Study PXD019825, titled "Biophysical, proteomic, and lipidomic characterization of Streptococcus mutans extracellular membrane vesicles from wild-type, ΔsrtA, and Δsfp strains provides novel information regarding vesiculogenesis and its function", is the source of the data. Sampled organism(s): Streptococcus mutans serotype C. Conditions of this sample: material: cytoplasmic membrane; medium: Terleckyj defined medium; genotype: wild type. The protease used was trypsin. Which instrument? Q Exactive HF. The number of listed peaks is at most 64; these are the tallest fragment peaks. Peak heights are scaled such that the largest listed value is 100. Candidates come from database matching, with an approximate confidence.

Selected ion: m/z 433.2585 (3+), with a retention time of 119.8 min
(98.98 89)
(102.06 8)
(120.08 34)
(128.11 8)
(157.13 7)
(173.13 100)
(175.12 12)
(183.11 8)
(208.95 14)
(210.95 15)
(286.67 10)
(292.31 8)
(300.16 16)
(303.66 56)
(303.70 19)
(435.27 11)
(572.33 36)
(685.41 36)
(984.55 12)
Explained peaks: 175.12 is y1 +R; 435.27 is y3 +FL; 572.33 is y4 +H; 286.67 is y4(2+); 685.41 is y5 +I; 984.55 is y8 +GEI; 183.11 is b2-H2O; 173.13 is a2; 300.16 is internal-LGE; 102.06 is imm E; 120.08 is imm F
Interpretation: SILGEIIHFLR
Chance of being right: 0.99
Monoisotopic mass: 1296.7554 Da
Mass error: -1.3 ppm
Intensity explained: 56%
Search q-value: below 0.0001
Order not fixed by the main ion series: S1-L3, G4-I6, F9-L10